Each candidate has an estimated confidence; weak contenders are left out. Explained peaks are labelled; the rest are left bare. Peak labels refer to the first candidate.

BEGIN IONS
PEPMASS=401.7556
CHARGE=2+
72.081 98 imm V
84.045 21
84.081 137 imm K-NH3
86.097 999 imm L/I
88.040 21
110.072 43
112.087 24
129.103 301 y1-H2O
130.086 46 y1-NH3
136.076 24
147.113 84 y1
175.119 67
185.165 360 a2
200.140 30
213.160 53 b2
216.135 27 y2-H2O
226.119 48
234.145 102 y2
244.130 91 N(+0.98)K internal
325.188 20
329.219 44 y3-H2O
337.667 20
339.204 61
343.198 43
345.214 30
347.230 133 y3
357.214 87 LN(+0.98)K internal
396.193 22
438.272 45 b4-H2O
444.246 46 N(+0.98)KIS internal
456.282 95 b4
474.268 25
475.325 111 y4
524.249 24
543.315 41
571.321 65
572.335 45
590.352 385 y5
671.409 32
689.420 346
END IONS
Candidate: VLN(+0.98)KISK, medium, 80% or LVN(+0.98)KISK, very low, 20%
Neutral mass: 801.497 Da

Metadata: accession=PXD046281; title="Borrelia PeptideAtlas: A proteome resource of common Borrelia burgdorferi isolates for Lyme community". The sample is from Borreliella burgdorferi. Sample conditions: run type: fraction series; strain: B31-5A4; extract: total proteome, high pH reversed-phase fractionation; fraction: fraction 3.